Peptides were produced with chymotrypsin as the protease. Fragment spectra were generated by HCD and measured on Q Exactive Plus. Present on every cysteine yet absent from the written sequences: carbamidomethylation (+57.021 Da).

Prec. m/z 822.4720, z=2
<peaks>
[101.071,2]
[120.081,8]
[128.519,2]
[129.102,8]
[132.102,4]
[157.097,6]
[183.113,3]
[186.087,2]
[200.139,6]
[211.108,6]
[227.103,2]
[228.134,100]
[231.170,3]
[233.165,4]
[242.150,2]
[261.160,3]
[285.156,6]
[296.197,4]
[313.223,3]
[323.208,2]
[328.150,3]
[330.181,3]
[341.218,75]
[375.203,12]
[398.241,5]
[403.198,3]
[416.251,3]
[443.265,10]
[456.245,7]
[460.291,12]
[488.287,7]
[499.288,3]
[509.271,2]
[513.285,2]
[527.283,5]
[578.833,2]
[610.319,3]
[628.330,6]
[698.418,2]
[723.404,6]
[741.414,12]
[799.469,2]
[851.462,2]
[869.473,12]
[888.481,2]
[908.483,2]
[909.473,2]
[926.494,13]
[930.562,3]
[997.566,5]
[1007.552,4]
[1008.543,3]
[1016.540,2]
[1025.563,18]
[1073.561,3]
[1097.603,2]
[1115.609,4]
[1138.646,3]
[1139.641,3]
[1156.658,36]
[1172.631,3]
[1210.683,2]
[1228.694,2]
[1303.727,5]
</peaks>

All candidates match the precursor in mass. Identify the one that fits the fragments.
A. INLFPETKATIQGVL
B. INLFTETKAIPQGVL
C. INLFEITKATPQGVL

INLFPETKATIQGVL, option A. Looking at matched b and y ions, we get 12 for A, 10 for B and 10 for C.

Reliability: 99%
Fragment ions: 228.134 (b2+); 341.218 (b3+); 1156.658 (y11+); 926.494 (b8-NH3+); 375.203 (internal NLF); 460.291 (a4+); 120.081 (Imm-F); 129.102 (internal GV-CO); 488.287 (b4+); 456.245 (internal PETK); 285.156 (internal QGV); 200.139 (a2+); 157.097 (internal GV); 211.108 (b2-NH3+); 628.330 (internal PETKAT); 527.283 (internal PETKA); 398.241 (y4-H2O+); 1303.727 (y12+); 233.165 (internal LF-CO); 1115.609 (b10+); 132.102 (y1+); 328.150 (internal PET); 1139.641 (y11-NH3+); 313.223 (a3+); 930.562 (y9+); 261.160 (internal LF); 416.251 (y4+); 231.170 (y2+); 1138.646 (y11-H2O+); 227.103 (internal PE); 186.087 (internal QG); 323.208 (b3-H2O+); 1228.694 (b11+); 101.071 (Imm-Q); 242.150 (internal IQ); 578.833 (y11++); 1210.683 (b11-H2O+); 1097.603 (b10-H2O+)